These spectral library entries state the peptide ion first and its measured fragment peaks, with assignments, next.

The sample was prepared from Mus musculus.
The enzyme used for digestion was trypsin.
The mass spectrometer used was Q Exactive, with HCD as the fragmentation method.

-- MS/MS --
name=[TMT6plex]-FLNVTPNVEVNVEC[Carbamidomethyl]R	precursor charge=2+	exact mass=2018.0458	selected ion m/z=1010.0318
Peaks
230.170 (100) (tag ion)
604.366 (82) (b3)
377.239 (79) (b1)
490.323 (38) (b2)
349.244 (36) (a1)
703.434 (36) (b4)
804.482 (35) (b5)
335.150 (34) (y2)
1215.580 (28) (y10)
675.440 (19) (a4)
212.103 (16) (int(PN))
776.372 (14) (y6)
462.329 (13) (a2)
175.119 (12) (y1)
576.372 (11) (a3)
318.123 (10) (y2-NH3)
188.160 (10)
440.214 (9) (int(PNVE))
760.449 (9)
1316.630 (8) (y11)
1317.629 (8) (y11 isotope)
1002.019 (8) (precursor-NH3^2 isotope)
311.172 (7) (int(PNV))
1530.746 (7) (y13 isotope)
158.093 (7) (y1-NH3)
186.153 (7)
1273.602 (6)
677.302 (6) (y5)
176.160 (6)
905.417 (6) (y7)
1272.596 (6)
214.119 (6) (int(NV))
660.277 (5) (y5-NH3)
1015.577 (5) (b7)
776.481 (5)
186.124 (5) (int(NV-CO))
1529.741 (5) (y13)
1862.946 (5)
1415.689 (5) (y12)
1001.521 (5) (precursor-NH3^2)
Certainty: 99%

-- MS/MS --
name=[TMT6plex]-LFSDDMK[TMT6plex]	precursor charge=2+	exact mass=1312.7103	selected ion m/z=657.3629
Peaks
507.317 (100) (y2)
230.170 (94) (tag ion)
301.207 (64)
622.343 (39) (y3)
414.291 (37)
376.276 (35) (y1)
692.382 (32) (b4)
273.212 (27)
807.408 (18) (b5)
386.297 (17)
577.356 (13) (b3)
110.072 (11)
338.154 (10)
120.081 (9) (immonium F)
188.160 (9)
136.076 (9)
158.118 (8)
737.369 (8) (y4)
509.317 (7)
175.119 (7)
400.276 (6)
900.434 (6)
549.361 (5) (a3)
186.153 (5)
248.181 (5)
336.157 (5)
176.160 (5)
595.364 (4)
710.391 (4)
605.318 (4) (y3-NH3)
491.303 (4)
294.129 (4)
184.097 (4)
292.131 (3)
173.150 (3)
586.356 (3)
1157.602 (3)
386.260 (3)
1159.602 (2)
287.192 (2)
Certainty: 85%

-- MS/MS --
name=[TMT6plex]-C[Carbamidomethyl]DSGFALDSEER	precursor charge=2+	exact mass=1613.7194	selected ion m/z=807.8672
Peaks
520.236 (100) (y4)
304.161 (79) (y2)
175.119 (77) (y1)
505.228 (63) (b2)
230.170 (59) (tag ion)
867.387 (39) (b6)
796.348 (32) (b5)
1095.496 (32) (b8)
649.281 (23) (b4)
390.201 (22) (b1)
1110.506 (22) (y10)
158.092 (21) (y1-NH3)
362.206 (20) (a1)
120.081 (19) (immonium F)
1459.603 (16)
768.354 (15) (a5)
1457.604 (13)
269.125 (12)
287.135 (12) (y2-NH3)
116.071 (12)
980.471 (12) (b7)
112.087 (10) (immonium R-NH3)
592.260 (10) (b3)
217.082 (8) (int(SE))
839.393 (7) (a6)
635.266 (7) (y5)
775.423 (7)
433.243 (6)
376.276 (6)
154.061 (6)
115.087 (6)
226.119 (6)
188.160 (6)
1440.586 (6)
1226.536 (5)
1456.595 (5)
1442.598 (5)
1023.478 (5) (y9)
252.098 (5)
241.082 (5)
Certainty: 99%

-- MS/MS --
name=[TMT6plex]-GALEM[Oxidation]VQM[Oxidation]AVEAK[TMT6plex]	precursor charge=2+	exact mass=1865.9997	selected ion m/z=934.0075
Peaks
893.958 (100)
870.009 (74)
230.171 (50) (tag ion)
880.969 (49)
175.119 (46)
447.313 (46) (y2)
600.357 (34) (b4)
376.276 (32) (y1)
358.229 (25) (b2)
872.451 (23)
471.313 (22) (b3)
885.523 (21)
576.356 (20) (y3)
902.968 (20)
683.392 (20) (b5-CH4SO)
902.478 (19)
998.599 (18)
814.479 (15)
330.234 (15) (a2)
673.409 (15)
287.192 (14) (b1)
559.357 (14)
910.518 (13) (b7-CH4SO)
158.093 (12)
1127.641 (12)
829.501 (12) (y6-CH4SO)
731.443 (12)
782.462 (11) (b6-CH4SO)
746.461 (11) (y5)
572.361 (11) (a4)
443.318 (11) (a3)
271.176 (11)
789.315 (10)
902.007 (10) (precursor-CH4SO^2)
183.088 (10)
806.344 (10)
359.240 (9)
871.949 (9)
200.115 (9)
675.421 (9) (y4)
Certainty: 99%

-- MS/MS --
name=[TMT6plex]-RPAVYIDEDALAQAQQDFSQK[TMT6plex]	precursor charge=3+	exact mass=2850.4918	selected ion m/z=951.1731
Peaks
644.841 (100) (b9^2)
522.806 (60) (b7^2)
680.359 (57) (b10^2)
376.276 (42) (y1)
591.367 (36) (y3)
230.170 (32) (tag ion)
738.436 (28) (y4)
853.462 (20) (y5)
504.335 (18) (y2)
200.103 (16) (int(AQ))
737.402 (15) (b11^2 isotope)
386.271 (12) (b1)
344.250 (12)
1044.606 (11) (b7)
1289.679 (11) (b9 isotope)
736.901 (10) (b11^2)
1288.676 (10) (b9)
981.521 (9) (y6)
408.750 (9) (b5^2)
101.071 (9) (immonium Q)
772.419 (9) (b12^2)
487.308 (9) (y2-NH3)
587.327 (8) (b8^2)
183.077 (8)
636.402 (8) (b4-NH3)
1359.710 (8) (b10)
836.450 (8) (b13^2)
964.497 (8) (y6-NH3)
1180.616 (7) (y8)
355.125 (7)
136.076 (7) (immonium Y)
394.753 (7)
120.081 (7) (immonium F)
465.293 (7) (b6^2)
816.494 (6) (b5)
799.468 (6) (b5-NH3)
240.098 (5)
1109.577 (5) (y7)
1092.554 (5) (y7-NH3)
653.428 (5) (b4)
Certainty: 99%